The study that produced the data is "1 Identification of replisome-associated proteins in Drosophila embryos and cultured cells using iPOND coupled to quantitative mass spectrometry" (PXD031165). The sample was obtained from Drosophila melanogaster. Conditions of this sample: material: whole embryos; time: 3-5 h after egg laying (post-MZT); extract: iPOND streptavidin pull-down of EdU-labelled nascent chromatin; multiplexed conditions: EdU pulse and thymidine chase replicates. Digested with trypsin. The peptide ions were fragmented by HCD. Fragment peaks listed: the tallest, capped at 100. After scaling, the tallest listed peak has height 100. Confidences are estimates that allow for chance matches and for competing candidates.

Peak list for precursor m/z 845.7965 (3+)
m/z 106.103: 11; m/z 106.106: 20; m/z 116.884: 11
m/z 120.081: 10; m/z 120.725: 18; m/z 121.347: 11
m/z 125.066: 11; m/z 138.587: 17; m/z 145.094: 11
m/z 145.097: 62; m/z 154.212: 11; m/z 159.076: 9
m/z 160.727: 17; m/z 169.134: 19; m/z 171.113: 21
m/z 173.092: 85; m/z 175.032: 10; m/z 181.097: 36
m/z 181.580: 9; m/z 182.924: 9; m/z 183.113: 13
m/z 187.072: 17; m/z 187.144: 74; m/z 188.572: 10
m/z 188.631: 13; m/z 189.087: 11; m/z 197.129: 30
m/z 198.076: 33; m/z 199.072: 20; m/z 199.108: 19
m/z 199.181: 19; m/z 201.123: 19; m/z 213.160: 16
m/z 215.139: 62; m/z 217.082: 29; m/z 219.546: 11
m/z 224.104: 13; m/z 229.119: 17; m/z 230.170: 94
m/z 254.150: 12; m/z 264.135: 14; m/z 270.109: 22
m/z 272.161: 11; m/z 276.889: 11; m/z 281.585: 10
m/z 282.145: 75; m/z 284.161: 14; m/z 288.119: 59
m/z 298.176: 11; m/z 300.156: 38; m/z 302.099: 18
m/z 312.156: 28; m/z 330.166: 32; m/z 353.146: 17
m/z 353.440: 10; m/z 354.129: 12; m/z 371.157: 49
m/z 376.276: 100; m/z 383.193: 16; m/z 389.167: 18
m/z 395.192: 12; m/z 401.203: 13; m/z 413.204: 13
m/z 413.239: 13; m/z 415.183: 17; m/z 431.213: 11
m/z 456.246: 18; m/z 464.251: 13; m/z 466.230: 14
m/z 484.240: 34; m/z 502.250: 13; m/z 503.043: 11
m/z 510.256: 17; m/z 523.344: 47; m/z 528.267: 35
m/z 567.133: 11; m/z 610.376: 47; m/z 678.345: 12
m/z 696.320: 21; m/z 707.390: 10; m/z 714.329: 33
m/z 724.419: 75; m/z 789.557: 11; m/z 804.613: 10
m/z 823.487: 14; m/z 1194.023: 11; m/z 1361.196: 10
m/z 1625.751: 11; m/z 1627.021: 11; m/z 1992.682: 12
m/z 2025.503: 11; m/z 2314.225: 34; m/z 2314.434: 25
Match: TADTLLPTTLDADIVTAVNSFK(+229.16) (high, 90%)
Precursor mass error: -0.2 ppm | Backbone bonds with an ion: 9 of 21 | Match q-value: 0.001 | Protein: yemanuclein (yem, P25992) | Protein's organism: Drosophila melanogaster | Neutral mass: 2534.368 Da | Order not fixed by the main ion series: T1-A2, L6-A17
What each peak is: 376.276 (y1+); 523.344 (y2+); 610.376 (y3+); 724.419 (y4+); 823.487 (y5+); 173.092 (b2+); 288.119 (b3+); 389.167 (b4+); 502.250 (b5+); 707.390 (y4-NH3+); 270.109 (b3-H2O+); 371.157 (b4-H2O+); 484.240 (b5-H2O+); 145.097 (a2+); 254.150 (internal VTA-H2O); 272.161 (internal VTA); 282.145 (internal PTT-H2O); 300.156 (internal PTT); 302.099 (internal DAD); 312.156 (internal DTL-H2O); 330.166 (internal DTL); 401.203 (internal ADTL); 413.239 (internal LPTT); 415.183 (internal LDAD); 431.213 (internal TTLD); 528.267 (internal PTTLD); 120.081 (Imm-F); 230.170 (tag ion)